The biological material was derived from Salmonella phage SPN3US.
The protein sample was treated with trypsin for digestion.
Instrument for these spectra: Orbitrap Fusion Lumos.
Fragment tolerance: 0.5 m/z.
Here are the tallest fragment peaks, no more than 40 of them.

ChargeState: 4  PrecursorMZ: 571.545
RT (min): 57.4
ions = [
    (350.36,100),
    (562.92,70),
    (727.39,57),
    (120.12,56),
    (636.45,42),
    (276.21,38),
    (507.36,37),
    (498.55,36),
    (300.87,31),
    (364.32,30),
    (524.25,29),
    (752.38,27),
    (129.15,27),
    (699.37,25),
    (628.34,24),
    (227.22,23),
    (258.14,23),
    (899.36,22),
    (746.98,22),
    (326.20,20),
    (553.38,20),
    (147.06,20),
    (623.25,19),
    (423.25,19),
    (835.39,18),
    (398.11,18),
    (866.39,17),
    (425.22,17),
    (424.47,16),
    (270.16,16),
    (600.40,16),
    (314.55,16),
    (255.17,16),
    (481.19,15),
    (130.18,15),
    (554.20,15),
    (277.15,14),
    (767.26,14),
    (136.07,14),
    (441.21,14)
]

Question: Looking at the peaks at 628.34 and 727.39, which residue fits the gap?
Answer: The gap amounts to 99.05; the matching residue is valine (V) at residue mass 99.07.

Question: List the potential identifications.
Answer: FKRPVVPGDQM(ox)IM(ox)EVTFEK - almost certain, 99%

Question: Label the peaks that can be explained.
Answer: immonium F (120.12); y1-H2O (129.15); y1 (147.06); b2-H2O or y2-H2O (258.14); y2 or b2 (276.21); b6++ (364.32); y3 (423.25); b8++ (441.21); b9++ (498.55); y4 (524.25); b10++ (562.92); a5 (600.40); y5 (623.25); b5 (628.34); b11++ (636.45); b6 (727.39); y6 (752.38); y7 (899.36)

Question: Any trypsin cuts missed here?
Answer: Yes; the enzyme missed 1, after K2.